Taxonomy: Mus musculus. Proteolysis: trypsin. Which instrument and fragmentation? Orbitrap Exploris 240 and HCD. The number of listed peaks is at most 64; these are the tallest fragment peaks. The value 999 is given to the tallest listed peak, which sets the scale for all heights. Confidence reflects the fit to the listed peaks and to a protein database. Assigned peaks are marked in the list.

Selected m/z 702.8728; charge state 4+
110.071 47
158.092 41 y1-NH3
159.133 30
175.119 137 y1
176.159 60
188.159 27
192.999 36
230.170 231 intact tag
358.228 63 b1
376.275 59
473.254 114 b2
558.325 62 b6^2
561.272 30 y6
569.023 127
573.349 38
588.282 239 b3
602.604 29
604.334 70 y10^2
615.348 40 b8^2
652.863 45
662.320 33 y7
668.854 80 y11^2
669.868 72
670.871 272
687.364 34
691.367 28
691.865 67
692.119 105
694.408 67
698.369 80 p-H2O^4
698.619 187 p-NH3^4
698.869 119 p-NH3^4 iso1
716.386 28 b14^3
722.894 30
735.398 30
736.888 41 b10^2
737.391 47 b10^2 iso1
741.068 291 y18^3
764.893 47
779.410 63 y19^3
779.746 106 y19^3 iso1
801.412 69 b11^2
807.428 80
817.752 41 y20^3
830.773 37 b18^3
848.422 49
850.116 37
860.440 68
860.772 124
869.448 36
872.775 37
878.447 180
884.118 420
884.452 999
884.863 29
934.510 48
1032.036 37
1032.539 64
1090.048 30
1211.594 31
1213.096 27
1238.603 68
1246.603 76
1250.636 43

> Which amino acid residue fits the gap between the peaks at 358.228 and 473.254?
Spacing 115.026 -> aspartate (D), residue mass 115.027.

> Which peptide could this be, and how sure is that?
1. [TMT6plex]-QDDLGK[TMT6plex]GGNEESTK[TMT6plex]TGNAGSR, 99%

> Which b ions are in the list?
b1, b2, b3, b6, b8, b10, b11, b14 and b18.

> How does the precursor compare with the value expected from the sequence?
Against the calculated m/z of 702.8727, the error is +0.1 ppm.